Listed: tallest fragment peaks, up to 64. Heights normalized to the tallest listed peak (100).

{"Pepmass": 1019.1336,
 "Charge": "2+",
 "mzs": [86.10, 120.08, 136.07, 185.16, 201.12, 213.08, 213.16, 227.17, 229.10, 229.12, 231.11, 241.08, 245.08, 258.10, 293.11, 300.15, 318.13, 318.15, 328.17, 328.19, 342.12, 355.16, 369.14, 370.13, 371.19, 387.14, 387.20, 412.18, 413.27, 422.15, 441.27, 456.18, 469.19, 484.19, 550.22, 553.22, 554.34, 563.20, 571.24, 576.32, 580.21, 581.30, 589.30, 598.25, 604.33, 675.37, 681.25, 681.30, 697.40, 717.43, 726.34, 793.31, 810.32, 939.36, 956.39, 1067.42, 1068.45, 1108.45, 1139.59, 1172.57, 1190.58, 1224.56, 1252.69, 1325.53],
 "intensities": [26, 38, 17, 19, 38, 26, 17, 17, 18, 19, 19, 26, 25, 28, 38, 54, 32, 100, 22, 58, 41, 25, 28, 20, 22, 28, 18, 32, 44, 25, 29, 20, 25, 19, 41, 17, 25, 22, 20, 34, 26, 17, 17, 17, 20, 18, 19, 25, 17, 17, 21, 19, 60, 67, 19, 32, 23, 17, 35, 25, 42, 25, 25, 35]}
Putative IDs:
#1 LVDLLLVLLFEGRKALPK (60%)
#2 anything else (40%)
Precursor neutral mass: 2036.253 Da
Ions assigned: 86.10 imm. L/I, 120.08 imm. F, 213.16 b2, 328.19 b3, 441.27 b4

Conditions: The biological material was derived from Homo sapiens. Sample details: material: induced pluripotent stem cells; strain: 32R1-P32. The proteins were cleaved with trypsin. MS used: TripleTOF 5600.